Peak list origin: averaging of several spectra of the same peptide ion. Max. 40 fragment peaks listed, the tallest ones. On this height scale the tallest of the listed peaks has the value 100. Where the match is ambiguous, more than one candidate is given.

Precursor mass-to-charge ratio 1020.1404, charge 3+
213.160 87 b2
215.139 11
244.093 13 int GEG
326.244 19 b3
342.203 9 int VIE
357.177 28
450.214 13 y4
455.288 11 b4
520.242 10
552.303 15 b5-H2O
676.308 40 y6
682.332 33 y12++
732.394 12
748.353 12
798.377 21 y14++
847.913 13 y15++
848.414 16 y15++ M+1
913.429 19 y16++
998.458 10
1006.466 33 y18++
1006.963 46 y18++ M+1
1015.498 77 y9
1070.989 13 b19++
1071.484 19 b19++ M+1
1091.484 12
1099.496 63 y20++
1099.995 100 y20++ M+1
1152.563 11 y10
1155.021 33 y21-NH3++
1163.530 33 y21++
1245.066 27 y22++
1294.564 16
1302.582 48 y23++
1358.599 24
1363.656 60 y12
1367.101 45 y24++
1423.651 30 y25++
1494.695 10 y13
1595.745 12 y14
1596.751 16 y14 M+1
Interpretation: LVIEN[Deamidated]YQGEGEMVTMPNHPNKPEMGSR
Chance of being right: 99%
Not ruled out: none
Chemical formula: C129H204N36O44S3 | Monoisotopic mass: 3057.3994 Da | Share of listed intensity explained: 88% | Bonds covered: 17 of 26 | From protein: Glutamine--tRNA ligase (glnS, P00962) | Order not shown by the fragments: L1-V2, G8-E9, G10-E11, P16-N17, N20-K21, P22-E23, M24-R27

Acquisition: The specimen is from Escherichia coli. Method used for fragmentation: HCD.